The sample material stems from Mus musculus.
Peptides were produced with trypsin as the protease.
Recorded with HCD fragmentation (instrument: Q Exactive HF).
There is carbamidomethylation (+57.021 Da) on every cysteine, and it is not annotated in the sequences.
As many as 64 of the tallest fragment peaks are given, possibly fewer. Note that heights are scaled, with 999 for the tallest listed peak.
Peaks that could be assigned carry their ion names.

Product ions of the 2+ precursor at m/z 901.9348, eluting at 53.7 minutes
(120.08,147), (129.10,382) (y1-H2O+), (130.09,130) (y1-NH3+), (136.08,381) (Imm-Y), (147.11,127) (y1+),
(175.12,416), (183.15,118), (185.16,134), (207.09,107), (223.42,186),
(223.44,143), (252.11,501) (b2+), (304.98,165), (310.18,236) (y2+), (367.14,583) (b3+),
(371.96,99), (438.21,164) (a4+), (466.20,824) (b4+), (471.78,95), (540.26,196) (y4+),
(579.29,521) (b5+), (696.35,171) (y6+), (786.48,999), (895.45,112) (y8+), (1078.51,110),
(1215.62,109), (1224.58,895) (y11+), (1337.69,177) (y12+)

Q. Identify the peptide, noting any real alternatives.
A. HNDVIPTMAQGVTEYK
Reliability: high

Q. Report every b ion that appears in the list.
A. b2, b3, b4 and b5.

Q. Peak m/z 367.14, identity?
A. m/z 367.14 is labelled b3+, which refers to the first 3 residues (HND), charge 1+.

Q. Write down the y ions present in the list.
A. y1, y2, y4, y6, y8, y11 and y12.

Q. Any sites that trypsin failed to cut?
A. None present.